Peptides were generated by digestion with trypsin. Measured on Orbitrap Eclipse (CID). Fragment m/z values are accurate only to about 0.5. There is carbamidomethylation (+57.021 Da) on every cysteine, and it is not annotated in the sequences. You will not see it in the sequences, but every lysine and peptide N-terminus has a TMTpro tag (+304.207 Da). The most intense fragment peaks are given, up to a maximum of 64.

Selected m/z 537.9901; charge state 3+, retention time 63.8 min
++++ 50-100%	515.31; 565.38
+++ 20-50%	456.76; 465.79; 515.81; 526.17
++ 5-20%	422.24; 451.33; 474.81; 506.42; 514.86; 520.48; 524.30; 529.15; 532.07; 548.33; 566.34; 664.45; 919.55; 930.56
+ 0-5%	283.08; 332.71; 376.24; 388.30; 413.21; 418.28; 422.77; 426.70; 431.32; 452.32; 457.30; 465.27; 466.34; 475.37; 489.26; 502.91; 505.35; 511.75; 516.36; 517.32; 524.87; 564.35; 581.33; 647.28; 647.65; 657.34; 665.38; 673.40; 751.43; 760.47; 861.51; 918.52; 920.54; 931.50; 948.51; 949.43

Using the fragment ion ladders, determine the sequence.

The precursor at m/z 537.9901 with charge 3+ has a neutral mass of 1610.948 Da.

y ladder (C-terminus first), start = water + proton (19.018):
y1 451.33: +432.31 = K(+304.21)
y2 565.38: +114.05 = N
y3 664.45: +99.07 = V
y4 751.43: +86.98 = S
Intact peptide (MH+) less the final y ion: 860.53 = a gap, left open

Start at 1.007 (a proton) and follow the b series from the N-terminus:
b2 505.35: +504.34 = a gap (could be A + E, or L/I + S, or T + V, after taking off the terminal +304.21, in either order)
b4 673.40: +168.05 = a gap (could be A + P, in either order)
b5 760.47: +87.07 = S
b6 861.51: +101.04 = T
b7 948.51: +87.00 = S
(MH+ - H2O) less the final b ion: 645.44 = a gap, left open

Combined: <gap 504.34><gap 168.05>STSVNK. These steps give only the mass of each gap.

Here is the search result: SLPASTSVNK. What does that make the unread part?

[TMTpro]-SL accounts for the 504.34 gap (calc. 504.323).
PA accounts for the 168.05 gap (calc. 168.090).
Peptide mass: 1610.949 Da (calculated).

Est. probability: 99%
What each peak is: 422.24 [b6-H2O^2]; 426.70 [y5^2]; 431.32 [b6^2]; 451.33 [y1]; 452.32 [y1 iso1]; 465.79 [b7-H2O^2]; 474.81 [b7^2]; 505.35 [b2]; 515.31 [b8-H2O^2]; 524.30 [b8^2]; 548.33 [y2-NH3]; 565.38 [y2]; 566.34 [y2 iso1]; 581.33 [b9^2]; 664.45 [y3]; 665.38 [y3 iso1]; 673.40 [b4]; 751.43 [y4]; 760.47 [b5]; 861.51 [b6]; 930.56 [b7-H2O]; 931.50 [b7-H2O iso1]; 948.51 [b7]; 949.43 [b7 iso1]